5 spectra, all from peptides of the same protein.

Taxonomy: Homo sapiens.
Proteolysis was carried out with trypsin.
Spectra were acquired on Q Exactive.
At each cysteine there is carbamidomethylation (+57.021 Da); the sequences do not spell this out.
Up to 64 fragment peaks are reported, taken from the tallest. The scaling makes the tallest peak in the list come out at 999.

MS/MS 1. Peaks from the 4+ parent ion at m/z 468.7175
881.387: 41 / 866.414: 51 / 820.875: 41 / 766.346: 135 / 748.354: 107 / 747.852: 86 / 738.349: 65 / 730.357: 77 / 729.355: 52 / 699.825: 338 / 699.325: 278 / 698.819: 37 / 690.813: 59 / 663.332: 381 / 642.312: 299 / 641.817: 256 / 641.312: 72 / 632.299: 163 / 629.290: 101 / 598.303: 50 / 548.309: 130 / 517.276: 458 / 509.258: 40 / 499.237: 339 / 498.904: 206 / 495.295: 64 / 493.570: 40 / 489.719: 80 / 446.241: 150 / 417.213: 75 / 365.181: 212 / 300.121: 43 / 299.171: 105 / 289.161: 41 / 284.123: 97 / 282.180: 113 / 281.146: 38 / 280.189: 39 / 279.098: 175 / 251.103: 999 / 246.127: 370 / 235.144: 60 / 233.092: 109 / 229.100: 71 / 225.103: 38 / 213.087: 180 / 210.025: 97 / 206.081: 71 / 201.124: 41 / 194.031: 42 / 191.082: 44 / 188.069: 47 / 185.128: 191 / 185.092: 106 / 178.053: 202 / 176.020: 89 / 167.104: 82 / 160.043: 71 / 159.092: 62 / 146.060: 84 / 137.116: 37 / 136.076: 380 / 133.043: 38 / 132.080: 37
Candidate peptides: {"DYVPDSYR(+10.01)HPDAFGGR(+10.01)": "fairly high, 90%"}
Ions assigned: 251.103 = a_2, 517.276 = y_5, 136.076 = Imm-Y, 499.237 = y_13+++ isotope, 699.825 = y_12++ isotope, 699.325 = y_12++, 641.817 = y_11++, 365.181 = y_7++, 498.904 = y_13+++, 185.128 = y_1, 213.087 = int PD, 279.098 = b_2, 632.299 = y_6, 446.241 = y_4, 766.346 = int PDSYR(+10.01)H, 748.354 = y_13++ isotope, 185.092 = int PD-CO, 299.171 = y_3, 629.290 = int PDSYR(+10.01), 284.123 = int PDA, 747.852 = y_13++, 417.213 = int SYR(+10.01), 690.813 = y_12-NH3++, 729.355 = y_7, 866.414 = y_8, 598.303 = y_10++, 300.121 = int PDS

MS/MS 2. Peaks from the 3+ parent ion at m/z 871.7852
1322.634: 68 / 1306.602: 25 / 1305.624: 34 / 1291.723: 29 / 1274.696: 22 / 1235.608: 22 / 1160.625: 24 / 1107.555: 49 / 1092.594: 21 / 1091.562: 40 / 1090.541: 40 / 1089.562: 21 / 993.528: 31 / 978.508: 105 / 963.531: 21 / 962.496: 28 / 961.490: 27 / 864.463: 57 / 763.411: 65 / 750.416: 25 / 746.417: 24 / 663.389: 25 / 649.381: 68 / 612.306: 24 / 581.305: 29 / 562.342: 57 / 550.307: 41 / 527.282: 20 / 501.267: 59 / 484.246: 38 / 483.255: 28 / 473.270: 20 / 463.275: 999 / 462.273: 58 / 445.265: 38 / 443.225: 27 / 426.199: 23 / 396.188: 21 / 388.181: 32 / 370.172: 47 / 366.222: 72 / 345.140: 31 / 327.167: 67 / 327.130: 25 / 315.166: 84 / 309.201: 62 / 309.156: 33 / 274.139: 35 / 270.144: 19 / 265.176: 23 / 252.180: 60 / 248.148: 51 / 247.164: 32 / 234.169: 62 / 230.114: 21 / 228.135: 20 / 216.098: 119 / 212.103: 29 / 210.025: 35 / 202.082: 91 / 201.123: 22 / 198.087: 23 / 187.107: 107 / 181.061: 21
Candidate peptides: {"SVSNLQK(+8.01)PTQSISQENTNSVPGGPK(+8.01)": "high, 99%"}
Ions assigned: 463.275 = y_5, 216.098 = int QS, 187.107 = b_2, 978.508 = y_10, 202.082 = int SN, 315.166 = int SNL, 366.222 = y_4, 649.381 = y_7, 1322.634 = y_13, 327.167 = int PTQ, 763.411 = y_8, 234.169 = y_2-H2O, 309.201 = y_3, 252.180 = y_2, 501.267 = b_5, 864.463 = y_9, 562.342 = y_6, 1107.555 = y_11, 370.172 = b_4-H2O, 484.246 = b_5-NH3, 274.139 = b_3, 1305.624 = y_13-NH3, 309.156 = int PGGP, 388.181 = b_4, 345.140 = int SQE, 1291.723 = b_12, 212.103 = int PGG, 581.305 = b_11-NH3++, 483.255 = b_5-H2O, 962.496 = y_10-NH3 isotope, 961.490 = y_10-NH3, 443.225 = int SNLQ, 327.130 = int SQE-H2O, 1160.625 = b_11-H2O, 612.306 = b_6-NH3, 198.087 = int QS-H2O, 265.176 = int QK(+8.01), 1274.696 = b_12-NH3, 201.123 = int SI, 1235.608 = y_12, 963.531 = b_9, 230.114 = int TQ, 473.270 = b_9-H2O++, 527.282 = int PTQSI, 228.135 = int NL

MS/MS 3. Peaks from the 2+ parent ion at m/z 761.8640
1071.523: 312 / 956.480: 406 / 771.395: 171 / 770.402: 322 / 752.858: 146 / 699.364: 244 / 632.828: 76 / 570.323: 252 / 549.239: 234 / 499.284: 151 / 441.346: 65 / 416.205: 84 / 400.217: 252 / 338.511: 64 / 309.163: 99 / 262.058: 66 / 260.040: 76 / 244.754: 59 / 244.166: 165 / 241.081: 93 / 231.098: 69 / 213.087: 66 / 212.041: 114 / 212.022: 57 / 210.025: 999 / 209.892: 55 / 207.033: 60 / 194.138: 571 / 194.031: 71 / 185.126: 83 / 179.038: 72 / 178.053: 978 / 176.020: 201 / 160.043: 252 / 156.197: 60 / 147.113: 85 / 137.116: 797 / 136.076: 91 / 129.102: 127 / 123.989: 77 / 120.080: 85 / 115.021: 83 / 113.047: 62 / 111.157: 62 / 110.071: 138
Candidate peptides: {"EEGK(+8.01)DWAEAVGASR(+10.01)": "high, 99%"}
Ions assigned: 956.480 = y_9, 770.402 = y_8, 400.217 = y_4, 570.323 = y_6, 699.364 = y_7, 549.239 = b_5-H2O, 499.284 = y_5, 752.858 = prec-H2O++, 309.163 = int GK(+8.01)D, 241.081 = b_2-H2O, 185.126 = y_1, 632.828 = y_12++, 231.098 = a_2

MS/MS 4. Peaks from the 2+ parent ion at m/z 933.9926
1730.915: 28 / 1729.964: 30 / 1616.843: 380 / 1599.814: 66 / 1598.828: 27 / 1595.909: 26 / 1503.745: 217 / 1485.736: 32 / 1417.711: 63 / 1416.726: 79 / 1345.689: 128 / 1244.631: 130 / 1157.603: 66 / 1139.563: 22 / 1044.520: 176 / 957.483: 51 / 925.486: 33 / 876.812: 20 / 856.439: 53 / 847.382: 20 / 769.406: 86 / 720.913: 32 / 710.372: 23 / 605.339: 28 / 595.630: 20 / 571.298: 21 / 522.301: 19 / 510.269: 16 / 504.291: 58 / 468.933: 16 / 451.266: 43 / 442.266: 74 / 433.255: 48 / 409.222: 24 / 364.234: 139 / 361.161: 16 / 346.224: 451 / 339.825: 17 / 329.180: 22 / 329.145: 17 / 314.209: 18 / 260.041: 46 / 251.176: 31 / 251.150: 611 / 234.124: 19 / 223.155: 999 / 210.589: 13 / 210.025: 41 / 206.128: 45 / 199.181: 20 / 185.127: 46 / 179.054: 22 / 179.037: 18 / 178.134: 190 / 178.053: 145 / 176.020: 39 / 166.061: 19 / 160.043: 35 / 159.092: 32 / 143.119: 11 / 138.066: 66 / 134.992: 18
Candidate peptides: {"HIISATSLSTSPTELGSR(+10.01)": "high, 99%"}
Ions assigned: 223.155 = a_2, 251.150 = b_2, 346.224 = b_3-H2O, 1616.843 = y_16, 1503.745 = y_15, 1044.520 = y_10, 364.234 = b_3, 1244.631 = y_12, 1345.689 = y_13, 769.406 = y_7, 1416.726 = y_14, 442.266 = y_4, 1599.814 = y_16-NH3, 1157.603 = y_11, 504.291 = b_5-H2O, 856.439 = y_8, 957.483 = y_9, 433.255 = b_4-H2O, 185.127 = y_1, 451.266 = b_4, 925.486 = prec-NH3++, 1485.736 = y_15-H2O, 605.339 = b_6-H2O, 1598.828 = y_16-H2O, 710.372 = b_7, 329.180 = y_3, 571.298 = y_5, 522.301 = b_5, 314.209 = int IIS

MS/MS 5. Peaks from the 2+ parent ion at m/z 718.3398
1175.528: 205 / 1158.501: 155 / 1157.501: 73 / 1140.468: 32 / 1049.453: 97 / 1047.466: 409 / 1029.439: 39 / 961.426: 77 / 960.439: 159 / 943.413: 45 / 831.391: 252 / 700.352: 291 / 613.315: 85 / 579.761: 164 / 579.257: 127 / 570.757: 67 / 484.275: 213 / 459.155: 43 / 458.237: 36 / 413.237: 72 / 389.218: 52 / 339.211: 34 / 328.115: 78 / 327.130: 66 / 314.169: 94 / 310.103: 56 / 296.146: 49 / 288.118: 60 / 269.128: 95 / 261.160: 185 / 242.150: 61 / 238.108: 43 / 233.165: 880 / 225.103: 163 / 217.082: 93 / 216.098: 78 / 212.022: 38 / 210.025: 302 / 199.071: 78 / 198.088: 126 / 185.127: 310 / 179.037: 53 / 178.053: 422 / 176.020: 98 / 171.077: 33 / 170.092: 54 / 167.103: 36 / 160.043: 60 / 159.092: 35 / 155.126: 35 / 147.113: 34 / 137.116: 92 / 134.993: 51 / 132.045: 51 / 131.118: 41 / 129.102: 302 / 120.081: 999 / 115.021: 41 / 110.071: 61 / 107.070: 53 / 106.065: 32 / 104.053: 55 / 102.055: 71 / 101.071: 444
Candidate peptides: {"FIQSEMSEAVER(+10.01)": "high, 99%"}
Ions assigned: 120.081 = Imm-F, 233.165 = a_2, 101.071 = Imm-Q, 1047.466 = y_9, 185.127 = y_1, 700.352 = y_6, 831.391 = y_7, 484.275 = y_4, 1175.528 = y_10, 261.160 = b_2, 579.761 = y_10-H2O++ isotope, 960.439 = y_8, 1158.501 = y_10-NH3, 579.257 = y_10-H2O++, 198.088 = int QS-H2O, 314.169 = y_2, 217.082 = int SE, 613.315 = y_5, 216.098 = int QS, 199.071 = int SE-H2O, 1157.501 = y_10-H2O, 413.237 = y_3, 102.055 = Imm-E, 242.150 = int IQ, 288.118 = int SEA, 104.053 = Imm-M, 389.218 = b_3, 943.413 = y_8-NH3, 458.237 = b_4-H2O

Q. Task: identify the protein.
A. Protein PRRC2B (PRRC2B, Q5JSZ5).